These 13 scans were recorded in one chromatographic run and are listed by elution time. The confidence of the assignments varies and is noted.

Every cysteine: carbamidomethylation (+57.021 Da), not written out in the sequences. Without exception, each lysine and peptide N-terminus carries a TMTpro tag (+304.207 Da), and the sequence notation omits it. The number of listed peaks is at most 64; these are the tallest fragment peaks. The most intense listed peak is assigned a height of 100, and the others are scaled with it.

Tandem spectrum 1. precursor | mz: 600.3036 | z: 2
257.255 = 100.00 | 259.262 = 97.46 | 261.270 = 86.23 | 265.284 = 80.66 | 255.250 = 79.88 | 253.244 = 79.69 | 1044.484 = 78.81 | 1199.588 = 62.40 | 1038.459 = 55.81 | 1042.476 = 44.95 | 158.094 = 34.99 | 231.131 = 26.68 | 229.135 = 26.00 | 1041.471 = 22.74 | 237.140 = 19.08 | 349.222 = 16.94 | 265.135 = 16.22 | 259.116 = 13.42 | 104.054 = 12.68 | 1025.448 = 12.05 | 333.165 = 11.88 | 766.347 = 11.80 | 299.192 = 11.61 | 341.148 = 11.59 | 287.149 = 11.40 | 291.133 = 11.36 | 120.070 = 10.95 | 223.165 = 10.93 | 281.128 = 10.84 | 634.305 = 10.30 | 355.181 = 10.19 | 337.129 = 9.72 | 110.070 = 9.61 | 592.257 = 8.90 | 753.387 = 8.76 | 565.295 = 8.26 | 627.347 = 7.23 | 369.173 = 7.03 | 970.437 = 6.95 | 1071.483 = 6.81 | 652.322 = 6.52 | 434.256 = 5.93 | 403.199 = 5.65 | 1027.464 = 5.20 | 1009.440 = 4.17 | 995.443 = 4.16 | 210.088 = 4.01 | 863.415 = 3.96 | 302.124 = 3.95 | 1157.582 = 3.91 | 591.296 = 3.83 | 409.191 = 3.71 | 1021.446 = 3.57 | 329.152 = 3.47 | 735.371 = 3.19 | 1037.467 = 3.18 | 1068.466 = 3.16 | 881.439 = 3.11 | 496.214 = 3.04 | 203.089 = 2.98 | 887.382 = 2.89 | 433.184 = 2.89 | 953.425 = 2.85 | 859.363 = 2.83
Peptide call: EMSTQGSR
Match confidence: low
Fragment ions: y7 (766.347), b1 (434.256), b2 (565.295), b3 (652.322), b4 (753.387), b5 (881.439), y1-NH3 (158.094), b4-H2O (735.371), b5-H2O (863.415), p-H2O++ (591.296), imm. M (104.054)

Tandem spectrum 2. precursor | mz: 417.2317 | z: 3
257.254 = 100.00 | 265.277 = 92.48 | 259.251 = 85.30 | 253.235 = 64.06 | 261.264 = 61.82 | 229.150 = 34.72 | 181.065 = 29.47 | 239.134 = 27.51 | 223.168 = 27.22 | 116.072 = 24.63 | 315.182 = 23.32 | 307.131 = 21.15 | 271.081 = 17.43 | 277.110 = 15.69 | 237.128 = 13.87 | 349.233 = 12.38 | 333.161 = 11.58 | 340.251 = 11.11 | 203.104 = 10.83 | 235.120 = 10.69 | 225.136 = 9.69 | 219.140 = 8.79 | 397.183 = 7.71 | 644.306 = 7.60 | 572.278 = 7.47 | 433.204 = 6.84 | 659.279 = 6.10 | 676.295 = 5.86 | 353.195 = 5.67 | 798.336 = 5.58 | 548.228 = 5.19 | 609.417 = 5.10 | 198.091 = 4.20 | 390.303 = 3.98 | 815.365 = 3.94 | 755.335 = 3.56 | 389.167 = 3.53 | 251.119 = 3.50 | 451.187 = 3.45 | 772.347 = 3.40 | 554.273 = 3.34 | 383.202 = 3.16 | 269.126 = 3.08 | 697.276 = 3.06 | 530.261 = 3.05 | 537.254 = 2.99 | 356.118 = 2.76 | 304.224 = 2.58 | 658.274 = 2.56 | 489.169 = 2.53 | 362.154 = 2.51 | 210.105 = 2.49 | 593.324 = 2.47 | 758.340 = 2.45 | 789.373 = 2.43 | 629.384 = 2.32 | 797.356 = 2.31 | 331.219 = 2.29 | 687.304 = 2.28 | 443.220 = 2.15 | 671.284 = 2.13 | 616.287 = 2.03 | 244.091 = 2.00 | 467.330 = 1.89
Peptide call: none found

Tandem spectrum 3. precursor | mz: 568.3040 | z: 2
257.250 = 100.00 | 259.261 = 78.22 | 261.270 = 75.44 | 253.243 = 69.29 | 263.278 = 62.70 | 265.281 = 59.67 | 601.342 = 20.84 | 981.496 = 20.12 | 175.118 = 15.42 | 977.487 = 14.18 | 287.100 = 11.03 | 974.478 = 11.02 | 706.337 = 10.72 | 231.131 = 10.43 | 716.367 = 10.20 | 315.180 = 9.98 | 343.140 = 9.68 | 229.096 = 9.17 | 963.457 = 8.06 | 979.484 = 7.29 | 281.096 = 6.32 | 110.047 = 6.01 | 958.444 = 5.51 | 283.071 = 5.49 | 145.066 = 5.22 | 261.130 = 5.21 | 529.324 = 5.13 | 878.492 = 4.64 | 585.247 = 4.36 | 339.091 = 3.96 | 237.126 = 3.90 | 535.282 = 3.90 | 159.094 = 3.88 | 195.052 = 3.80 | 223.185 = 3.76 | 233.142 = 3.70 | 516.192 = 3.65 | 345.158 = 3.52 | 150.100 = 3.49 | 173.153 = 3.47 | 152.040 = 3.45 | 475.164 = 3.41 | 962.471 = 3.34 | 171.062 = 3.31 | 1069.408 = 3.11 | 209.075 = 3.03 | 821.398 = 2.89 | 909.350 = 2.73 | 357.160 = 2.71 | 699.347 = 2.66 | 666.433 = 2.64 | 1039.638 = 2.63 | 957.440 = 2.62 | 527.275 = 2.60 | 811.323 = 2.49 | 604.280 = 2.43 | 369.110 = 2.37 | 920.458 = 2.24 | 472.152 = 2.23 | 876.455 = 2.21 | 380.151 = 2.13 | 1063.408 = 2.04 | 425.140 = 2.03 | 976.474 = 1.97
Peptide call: DDNGVGVR
Match confidence: low
Fragment ions: y1 (175.118), y6 (601.342), y7 (716.367), b4 (706.337), y7-NH3 (699.347)

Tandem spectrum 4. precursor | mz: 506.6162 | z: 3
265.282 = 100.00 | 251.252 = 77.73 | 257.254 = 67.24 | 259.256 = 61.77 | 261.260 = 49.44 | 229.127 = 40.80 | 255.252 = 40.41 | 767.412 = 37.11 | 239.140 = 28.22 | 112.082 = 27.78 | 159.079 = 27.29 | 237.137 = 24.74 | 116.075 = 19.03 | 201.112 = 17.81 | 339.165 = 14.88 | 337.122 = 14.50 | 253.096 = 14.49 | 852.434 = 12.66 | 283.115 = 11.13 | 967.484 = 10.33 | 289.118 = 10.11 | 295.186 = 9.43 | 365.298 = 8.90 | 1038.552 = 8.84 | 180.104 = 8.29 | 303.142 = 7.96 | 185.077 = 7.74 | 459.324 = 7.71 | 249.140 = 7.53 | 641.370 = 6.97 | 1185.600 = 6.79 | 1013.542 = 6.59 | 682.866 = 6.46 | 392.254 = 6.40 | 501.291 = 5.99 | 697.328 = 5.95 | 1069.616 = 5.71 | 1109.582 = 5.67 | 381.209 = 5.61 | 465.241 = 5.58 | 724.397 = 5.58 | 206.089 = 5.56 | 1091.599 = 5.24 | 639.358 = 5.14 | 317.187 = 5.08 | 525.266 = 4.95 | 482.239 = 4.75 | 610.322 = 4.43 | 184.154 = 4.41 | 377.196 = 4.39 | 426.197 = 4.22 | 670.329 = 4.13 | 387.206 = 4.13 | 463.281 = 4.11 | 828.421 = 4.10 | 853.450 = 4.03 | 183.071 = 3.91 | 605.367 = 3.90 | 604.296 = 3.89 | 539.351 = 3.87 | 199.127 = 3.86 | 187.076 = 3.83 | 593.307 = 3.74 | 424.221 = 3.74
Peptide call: no reliable match

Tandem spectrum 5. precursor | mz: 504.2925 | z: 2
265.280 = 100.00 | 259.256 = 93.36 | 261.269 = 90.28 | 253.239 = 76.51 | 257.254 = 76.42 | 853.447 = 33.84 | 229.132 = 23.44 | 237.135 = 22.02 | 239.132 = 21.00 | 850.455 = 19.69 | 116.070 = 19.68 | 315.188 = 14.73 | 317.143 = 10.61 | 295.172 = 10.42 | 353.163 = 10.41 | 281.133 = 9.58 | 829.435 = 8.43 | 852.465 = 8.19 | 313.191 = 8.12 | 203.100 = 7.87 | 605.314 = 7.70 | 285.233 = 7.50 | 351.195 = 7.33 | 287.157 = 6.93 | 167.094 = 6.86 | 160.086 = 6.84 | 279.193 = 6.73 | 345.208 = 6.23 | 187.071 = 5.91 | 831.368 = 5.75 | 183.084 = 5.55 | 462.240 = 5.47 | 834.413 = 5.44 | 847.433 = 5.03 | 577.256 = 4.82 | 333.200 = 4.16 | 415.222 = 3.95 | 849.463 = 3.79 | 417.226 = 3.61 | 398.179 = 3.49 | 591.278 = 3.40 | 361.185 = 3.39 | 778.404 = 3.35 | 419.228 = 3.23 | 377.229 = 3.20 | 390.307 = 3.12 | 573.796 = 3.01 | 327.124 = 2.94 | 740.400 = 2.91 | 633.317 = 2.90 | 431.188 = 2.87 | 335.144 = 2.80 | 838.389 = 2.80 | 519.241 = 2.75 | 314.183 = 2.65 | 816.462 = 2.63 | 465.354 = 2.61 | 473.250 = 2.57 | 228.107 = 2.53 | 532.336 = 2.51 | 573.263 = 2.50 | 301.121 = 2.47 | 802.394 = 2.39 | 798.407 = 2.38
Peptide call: unassigned

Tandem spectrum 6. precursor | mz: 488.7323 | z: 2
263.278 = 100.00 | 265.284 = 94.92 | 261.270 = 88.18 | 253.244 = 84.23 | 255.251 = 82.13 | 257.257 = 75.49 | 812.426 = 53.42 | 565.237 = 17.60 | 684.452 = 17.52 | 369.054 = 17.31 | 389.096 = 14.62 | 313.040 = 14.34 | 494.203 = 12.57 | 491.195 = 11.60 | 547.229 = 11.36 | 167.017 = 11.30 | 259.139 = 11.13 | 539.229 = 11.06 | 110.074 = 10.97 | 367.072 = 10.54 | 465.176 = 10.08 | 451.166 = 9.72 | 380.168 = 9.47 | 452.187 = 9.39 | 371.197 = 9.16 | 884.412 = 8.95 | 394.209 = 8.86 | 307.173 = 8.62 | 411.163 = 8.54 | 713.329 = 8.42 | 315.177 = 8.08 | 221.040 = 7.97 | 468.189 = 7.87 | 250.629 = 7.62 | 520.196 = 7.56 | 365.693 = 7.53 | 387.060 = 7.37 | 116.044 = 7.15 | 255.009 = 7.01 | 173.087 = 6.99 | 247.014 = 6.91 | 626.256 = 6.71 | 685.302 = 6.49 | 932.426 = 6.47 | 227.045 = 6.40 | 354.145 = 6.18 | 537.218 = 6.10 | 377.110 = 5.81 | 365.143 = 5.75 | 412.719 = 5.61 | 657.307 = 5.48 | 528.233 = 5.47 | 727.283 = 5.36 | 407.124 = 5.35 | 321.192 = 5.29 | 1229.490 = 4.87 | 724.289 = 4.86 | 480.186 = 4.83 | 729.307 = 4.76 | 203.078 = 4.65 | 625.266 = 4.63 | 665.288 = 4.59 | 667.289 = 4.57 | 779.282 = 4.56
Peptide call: no confident match

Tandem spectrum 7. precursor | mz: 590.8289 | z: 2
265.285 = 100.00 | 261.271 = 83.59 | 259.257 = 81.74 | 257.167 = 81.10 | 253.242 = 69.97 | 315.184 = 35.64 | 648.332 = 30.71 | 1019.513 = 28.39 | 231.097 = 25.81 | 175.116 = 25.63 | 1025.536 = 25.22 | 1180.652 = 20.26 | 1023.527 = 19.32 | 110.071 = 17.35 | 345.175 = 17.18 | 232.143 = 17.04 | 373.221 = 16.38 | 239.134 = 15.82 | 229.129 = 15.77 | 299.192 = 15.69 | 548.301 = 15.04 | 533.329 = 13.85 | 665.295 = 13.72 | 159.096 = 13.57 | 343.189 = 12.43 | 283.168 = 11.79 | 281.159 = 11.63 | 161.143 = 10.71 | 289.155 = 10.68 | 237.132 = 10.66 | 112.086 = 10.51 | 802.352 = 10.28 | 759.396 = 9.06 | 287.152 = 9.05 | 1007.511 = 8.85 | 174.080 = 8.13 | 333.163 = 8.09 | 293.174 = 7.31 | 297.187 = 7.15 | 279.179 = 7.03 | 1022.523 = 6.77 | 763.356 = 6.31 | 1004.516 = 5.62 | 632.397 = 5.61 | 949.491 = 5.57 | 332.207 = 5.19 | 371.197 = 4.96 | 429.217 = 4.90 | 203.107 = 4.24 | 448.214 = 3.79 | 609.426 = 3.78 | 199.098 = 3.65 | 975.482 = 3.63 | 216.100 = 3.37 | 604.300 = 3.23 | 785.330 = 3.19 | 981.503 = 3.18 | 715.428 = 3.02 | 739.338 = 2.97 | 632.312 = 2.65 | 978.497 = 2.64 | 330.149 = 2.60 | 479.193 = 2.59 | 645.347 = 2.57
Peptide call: IDVTTDGR
Match confidence: moderate
Fragment ions: y1 (175.116), y2 (232.143), y4 (448.214), y6 (648.332), y7 (763.356), b2 (533.329), b3 (632.397), y4-NH3++ (216.100), b4-H2O (715.428), p (1180.652), imm. R-NH3 (112.086)

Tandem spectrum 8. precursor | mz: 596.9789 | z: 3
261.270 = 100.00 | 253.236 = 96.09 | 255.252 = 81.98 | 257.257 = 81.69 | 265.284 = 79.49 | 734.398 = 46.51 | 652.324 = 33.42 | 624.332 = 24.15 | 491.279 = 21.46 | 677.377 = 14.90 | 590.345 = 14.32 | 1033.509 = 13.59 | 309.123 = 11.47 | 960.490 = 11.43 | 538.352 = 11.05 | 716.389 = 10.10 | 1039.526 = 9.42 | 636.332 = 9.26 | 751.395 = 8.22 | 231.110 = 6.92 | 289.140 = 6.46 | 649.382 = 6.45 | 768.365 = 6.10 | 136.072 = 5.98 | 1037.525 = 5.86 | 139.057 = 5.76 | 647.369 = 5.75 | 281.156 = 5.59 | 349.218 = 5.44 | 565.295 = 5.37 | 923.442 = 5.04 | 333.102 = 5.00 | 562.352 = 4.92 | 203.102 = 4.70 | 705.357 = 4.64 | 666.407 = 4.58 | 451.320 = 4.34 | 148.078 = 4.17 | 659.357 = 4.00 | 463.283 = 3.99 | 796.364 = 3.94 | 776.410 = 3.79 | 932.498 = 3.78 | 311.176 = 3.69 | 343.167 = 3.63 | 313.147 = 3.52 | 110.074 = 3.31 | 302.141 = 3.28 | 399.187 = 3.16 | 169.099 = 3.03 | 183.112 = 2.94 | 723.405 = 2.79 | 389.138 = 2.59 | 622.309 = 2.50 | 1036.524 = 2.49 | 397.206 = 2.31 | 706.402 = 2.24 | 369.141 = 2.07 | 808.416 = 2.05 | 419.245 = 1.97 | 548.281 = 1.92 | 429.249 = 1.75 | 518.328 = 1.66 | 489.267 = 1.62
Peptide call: no peptide assigned

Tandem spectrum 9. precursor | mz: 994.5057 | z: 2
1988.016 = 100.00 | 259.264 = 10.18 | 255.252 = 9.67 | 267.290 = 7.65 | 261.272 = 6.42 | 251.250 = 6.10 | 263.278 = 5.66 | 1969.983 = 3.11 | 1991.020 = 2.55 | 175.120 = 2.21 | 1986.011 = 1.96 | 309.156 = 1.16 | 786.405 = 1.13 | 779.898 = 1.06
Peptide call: ENCPVLGQPGEASAVR
Match confidence: low
Fragment ions: y1 (175.120), y8 (786.405), p (1988.016)

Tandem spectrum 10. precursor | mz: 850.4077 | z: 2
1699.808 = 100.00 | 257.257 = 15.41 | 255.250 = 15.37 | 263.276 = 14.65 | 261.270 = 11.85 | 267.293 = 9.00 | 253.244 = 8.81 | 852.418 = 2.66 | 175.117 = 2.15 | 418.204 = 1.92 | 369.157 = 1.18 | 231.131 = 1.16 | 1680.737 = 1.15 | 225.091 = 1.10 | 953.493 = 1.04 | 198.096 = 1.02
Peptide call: TSSMLEVDDEGGR
Match confidence: high
Mass error: -2.7 ppm
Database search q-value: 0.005
Fragment ions: y1 (175.117), y4 (418.204), b6 (953.493), p (1699.808)

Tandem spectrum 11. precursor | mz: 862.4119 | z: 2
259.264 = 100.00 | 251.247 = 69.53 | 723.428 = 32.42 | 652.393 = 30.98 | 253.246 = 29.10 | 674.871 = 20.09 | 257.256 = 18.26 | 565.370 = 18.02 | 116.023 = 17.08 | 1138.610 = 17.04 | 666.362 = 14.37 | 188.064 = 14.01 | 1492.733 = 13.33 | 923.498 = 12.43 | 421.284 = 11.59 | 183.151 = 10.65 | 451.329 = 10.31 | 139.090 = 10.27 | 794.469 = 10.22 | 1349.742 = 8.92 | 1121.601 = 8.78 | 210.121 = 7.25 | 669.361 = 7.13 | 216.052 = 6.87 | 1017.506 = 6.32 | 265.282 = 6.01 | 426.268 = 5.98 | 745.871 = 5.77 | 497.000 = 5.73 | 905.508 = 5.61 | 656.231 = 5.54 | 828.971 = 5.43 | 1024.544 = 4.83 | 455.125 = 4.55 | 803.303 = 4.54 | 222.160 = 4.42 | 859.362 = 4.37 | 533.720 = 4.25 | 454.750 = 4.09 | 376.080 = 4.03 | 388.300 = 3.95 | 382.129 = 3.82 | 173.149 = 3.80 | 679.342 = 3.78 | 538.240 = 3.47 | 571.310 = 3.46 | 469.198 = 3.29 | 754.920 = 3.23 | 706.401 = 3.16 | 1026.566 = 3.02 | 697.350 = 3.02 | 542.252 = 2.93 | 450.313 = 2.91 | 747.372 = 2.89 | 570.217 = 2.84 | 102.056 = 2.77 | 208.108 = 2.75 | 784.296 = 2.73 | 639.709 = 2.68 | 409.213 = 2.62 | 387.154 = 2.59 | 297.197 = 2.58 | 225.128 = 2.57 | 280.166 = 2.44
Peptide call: unassigned

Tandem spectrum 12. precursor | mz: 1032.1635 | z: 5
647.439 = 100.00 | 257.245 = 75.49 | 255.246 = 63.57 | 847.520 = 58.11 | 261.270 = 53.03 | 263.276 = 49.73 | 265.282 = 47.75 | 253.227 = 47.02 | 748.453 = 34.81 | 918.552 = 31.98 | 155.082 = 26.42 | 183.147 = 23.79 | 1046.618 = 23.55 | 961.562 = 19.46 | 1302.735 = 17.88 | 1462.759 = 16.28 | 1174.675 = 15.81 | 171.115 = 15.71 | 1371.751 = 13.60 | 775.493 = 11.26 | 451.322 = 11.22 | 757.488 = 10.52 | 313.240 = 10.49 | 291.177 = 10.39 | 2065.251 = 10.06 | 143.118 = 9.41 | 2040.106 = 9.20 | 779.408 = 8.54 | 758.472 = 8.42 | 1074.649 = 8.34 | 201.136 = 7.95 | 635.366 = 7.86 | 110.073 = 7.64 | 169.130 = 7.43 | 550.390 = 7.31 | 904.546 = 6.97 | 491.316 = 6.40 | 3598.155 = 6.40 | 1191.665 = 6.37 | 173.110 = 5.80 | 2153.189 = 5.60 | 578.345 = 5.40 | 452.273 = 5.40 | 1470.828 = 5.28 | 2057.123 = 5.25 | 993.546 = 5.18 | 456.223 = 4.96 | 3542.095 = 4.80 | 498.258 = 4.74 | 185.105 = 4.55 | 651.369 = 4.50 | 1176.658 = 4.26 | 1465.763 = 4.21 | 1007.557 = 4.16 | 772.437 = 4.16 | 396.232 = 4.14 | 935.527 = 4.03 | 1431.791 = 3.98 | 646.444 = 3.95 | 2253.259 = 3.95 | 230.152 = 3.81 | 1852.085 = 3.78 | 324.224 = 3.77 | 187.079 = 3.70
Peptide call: unidentified

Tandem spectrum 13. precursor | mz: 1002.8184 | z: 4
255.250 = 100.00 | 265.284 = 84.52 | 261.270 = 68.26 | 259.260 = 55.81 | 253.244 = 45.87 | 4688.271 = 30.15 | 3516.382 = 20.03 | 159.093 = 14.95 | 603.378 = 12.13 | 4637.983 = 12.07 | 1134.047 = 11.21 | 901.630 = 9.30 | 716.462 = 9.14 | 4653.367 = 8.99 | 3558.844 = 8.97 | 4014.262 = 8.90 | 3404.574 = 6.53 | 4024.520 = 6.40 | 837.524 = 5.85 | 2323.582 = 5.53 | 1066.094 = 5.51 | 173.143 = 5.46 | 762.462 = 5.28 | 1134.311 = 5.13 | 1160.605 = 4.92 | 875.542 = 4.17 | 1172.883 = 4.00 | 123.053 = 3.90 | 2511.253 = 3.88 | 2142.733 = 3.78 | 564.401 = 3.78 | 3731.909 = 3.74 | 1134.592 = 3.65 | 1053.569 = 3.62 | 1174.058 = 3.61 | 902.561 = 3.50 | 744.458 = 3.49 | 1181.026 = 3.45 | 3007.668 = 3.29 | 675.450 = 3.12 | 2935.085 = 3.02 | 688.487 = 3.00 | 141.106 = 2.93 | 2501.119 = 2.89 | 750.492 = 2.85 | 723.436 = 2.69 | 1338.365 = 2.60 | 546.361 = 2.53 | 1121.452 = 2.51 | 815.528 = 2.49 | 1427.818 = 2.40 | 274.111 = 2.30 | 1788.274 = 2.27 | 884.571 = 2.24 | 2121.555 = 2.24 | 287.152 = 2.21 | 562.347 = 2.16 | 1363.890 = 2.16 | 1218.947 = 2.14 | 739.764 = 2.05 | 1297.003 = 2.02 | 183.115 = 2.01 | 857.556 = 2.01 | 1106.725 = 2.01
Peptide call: no reliable match

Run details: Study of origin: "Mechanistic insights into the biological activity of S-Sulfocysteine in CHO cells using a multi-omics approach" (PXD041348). Sample from Cricetulus griseus. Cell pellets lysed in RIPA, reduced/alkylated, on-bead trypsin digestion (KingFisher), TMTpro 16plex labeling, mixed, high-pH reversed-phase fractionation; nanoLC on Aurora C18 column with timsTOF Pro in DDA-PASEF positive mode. The digesting enzyme was trypsin. Instrument used: timsTOF Pro.